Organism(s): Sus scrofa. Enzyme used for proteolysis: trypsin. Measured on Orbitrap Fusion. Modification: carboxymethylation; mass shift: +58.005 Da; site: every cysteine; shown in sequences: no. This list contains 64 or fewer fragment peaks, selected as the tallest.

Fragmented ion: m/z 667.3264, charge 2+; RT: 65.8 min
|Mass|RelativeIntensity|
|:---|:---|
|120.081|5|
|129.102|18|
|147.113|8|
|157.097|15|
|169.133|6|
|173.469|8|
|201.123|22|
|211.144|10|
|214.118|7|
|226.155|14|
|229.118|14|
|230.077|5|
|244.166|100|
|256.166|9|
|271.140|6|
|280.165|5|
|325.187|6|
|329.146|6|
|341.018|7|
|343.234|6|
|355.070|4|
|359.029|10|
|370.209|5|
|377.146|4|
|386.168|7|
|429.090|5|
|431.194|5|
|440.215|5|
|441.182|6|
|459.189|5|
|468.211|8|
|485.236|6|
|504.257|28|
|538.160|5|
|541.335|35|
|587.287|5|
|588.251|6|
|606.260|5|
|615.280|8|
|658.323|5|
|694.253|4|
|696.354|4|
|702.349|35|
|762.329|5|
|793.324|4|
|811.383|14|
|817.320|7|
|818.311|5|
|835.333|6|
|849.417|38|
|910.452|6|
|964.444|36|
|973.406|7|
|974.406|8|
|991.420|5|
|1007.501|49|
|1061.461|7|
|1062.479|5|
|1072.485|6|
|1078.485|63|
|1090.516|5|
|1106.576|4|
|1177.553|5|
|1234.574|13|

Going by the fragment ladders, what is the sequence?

The uncharged mass of the precursor at m/z 667.3264 (2+) is 1332.638 Da.

y ions read from the C-terminal end; the starting point is water plus a proton (19.018):
y1 147.113: +128.095 = K
y2 244.166: +97.053 = P
y3 343.234: +99.068 = V
y5 541.335: +198.101 = a gap that could be P + T
y6 702.349: +161.014 = C(+58.01)
y7 849.417: +147.068 = F
y8 964.444: +115.027 = D
y9 1078.485: +114.041 = N
y10 1177.553: +99.068 = V
y11 1234.574: +57.021 = G
From the end of the y ladder to the whole peptide (MH+): 99.07 = V

b series read N-terminus first; origin at a proton (1.007):
b? 157.097: +156.090 = a gap that could be R, or G + V
b? 256.166: +99.069 = V
b? 370.209: +114.043 = N
b? 485.236: +115.027 = D
b? 793.324: +308.088 = a gap that could be C(+58.01) + F
b? 991.420: +198.096 = a gap that could be P + T
How far from the last b ion to MH+ minus water? 324.21 = a gap that this step does not resolve

Partial sequence: VGVNDFC[198.096 Da]VPK.

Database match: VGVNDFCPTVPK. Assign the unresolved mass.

PT accounts for the 198.096 gap (calc. 198.100).
The whole peptide comes to 1332.638 Da, against 1332.638 measured.

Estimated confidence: very high
Annotation:
ion	m/z
imm(F)	120.081
a2	129.102
y1	147.113
b2	157.097
internal TV	201.123
internal VN	214.118
y2-H2O	226.155
internal ND	230.077
y2	244.166
b3	256.166
internal GVN	271.140
internal VND	329.146
y3	343.234
b4	370.209
internal NDF	377.146
internal GVND	386.168
internal CPTV	459.189
b5-NH3	468.211
b5	485.236
internal NDFC	538.160
y5	541.335
b6-NH3	615.280
precursor-H2O^2	658.323
y6	702.349
b7	793.324
y7	849.417
y8	964.444
b9-H2O	973.406
b9-H2O M+1	974.406
b9	991.420
y9-NH3	1061.461
b10-H2O	1072.485
y9	1078.485
y10	1177.553
y11	1234.574